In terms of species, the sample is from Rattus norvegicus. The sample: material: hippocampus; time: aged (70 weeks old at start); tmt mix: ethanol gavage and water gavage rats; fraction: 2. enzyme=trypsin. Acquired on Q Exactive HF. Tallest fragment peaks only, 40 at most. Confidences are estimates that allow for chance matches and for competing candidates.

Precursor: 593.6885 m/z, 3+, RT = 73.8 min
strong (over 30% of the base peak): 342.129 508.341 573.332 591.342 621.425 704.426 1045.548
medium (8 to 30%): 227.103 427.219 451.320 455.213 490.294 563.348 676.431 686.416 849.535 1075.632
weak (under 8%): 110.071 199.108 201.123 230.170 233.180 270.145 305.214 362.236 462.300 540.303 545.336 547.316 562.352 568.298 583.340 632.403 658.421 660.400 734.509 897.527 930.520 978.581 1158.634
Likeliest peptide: [TMTpro]-GQTIPEDILGK[TMTpro]
Match probability: 99%
Alternative assignments: n/a
Modified residues: a TMTpro tag on the N-terminus and a TMTpro tag on K11; Chemical formula: C67[13C]14H137N15[15N]4O24; Precursor mass error: +0.1 ppm; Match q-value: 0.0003; Protein match: mitogen-activated protein kinase kinase (Map2k6, A0ABK0M3C5); Residues: 148-158; Protein's organism: Rattus norvegicus
Explained peaks:
199.108 internal PE-CO
227.103 internal PE
305.214 intact tag
342.129 internal PED
362.236 b1
451.320 y1
455.213 internal IPED
462.300 a2
490.294 b2
508.341 y2
563.348 a3
568.298 internal PEDIL
573.332 b3-H2O
591.342 b3
621.425 y3
676.431 a4
686.416 b4-H2O
704.426 b4
734.509 y4
849.535 y5
930.520 b6
978.581 y6
1045.548 b7
1075.632 y7
1158.634 b8